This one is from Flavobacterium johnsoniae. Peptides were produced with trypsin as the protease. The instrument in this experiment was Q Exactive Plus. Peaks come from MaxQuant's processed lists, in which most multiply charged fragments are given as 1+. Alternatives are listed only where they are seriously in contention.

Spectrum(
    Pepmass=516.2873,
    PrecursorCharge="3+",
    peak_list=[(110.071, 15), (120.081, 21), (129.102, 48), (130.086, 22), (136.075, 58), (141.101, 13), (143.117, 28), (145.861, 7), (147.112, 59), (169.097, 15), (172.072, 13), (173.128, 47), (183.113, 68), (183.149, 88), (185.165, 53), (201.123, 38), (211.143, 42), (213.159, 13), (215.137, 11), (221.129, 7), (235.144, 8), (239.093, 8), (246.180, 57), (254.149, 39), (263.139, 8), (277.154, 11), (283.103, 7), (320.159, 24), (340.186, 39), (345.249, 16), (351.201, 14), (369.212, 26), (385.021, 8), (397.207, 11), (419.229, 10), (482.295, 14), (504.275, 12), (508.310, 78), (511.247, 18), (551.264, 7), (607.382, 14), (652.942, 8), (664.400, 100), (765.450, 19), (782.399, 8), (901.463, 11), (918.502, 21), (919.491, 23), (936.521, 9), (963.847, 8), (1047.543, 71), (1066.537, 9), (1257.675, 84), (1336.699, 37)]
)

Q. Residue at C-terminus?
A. Lysine, symbol K.

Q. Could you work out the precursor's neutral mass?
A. In daltons, 1545.840, from (m/z − 1.00728) × 3.

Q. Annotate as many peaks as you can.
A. 147.112 y1 +K, 246.180 y2 +V, 345.249 y3 +V, 173.128 y3(2+), 508.310 y4 +Y, 607.382 y5 +V, 664.400 y6 +G, 765.450 y7 +T, 936.521 y9 +GN, 201.123 b2 +LS, 369.212 b4 +AP, 482.295 b5 +I, 782.399 b8 +EGN, 129.102 y1-H2O, 130.086 y1-NH3, 918.502 y9-H2O, 919.491 y9-NH3, 1047.543 y10-H2O, 1257.675 y12-H2O, 183.113 b2-H2O, 254.149 b3-H2O, 351.201 b4-H2O, 141.101 AP-CO internal, 169.097 AP internal, 172.072 GN internal, 183.149 PI-CO internal, 211.143 PI internal, 235.144 VY-CO internal, 263.139 VY internal, 320.159 GVY internal, 340.186 PIE internal, 397.207 PIEG internal, 419.229 GVYV internal, 511.247 PIEGN internal, 136.075 imm Y

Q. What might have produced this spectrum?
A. LSAPIEGNTGVYVVK (confidence 0.99)